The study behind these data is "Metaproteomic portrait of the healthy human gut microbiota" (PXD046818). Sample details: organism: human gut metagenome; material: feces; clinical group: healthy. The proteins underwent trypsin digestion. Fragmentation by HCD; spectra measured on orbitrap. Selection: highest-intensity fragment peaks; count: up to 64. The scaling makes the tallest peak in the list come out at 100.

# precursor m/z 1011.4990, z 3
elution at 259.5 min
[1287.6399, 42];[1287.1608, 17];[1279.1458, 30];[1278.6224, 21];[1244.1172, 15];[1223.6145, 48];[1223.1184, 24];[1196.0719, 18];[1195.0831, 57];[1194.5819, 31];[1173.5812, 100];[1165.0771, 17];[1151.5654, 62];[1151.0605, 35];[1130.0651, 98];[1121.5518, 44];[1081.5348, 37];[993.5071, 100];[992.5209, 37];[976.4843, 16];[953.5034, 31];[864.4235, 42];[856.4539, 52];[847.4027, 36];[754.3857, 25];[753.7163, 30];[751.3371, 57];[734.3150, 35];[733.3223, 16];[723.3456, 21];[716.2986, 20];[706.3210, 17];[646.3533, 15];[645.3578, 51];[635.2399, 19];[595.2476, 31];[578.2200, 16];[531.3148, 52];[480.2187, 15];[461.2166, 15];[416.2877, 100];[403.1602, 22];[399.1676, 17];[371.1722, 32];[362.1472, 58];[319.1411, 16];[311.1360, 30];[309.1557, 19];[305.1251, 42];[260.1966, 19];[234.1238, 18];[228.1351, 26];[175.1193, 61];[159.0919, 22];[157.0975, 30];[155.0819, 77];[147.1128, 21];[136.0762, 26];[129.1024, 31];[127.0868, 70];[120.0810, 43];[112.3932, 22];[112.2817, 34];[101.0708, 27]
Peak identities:
| m/z | ion |
|---|---|
| 175.1193 | y_1+ |
| 1287.6399 | y_9+ |
| 1151.0605 | y_18++ |
| 1194.5819 | y_19++ |
| 1244.1172 | y_20++ |
| 319.1411 | b_4+ |
| 1121.5518 | b_21-H2O++ |
| 234.1238 | a_3+ |
| 101.0708 | imm Q |
| 120.0810 | imm F |
| 136.0762 | imm Y |
| 159.0919 | imm W |
| 1151.5654 | y_18++ isotope |
| 1195.0831 | y_19++ isotope |
Suggested sequence: GFGGVQVSPP(ox)NENVAIYNPFRPWWER - 15%; alternatively GFGGVQVSP(ox)PNENVAIYNPFRPWWER - 15%; alternatively anything else - 70%
The peaks do not settle the modification site.
Neutral mass: 3031.475 Da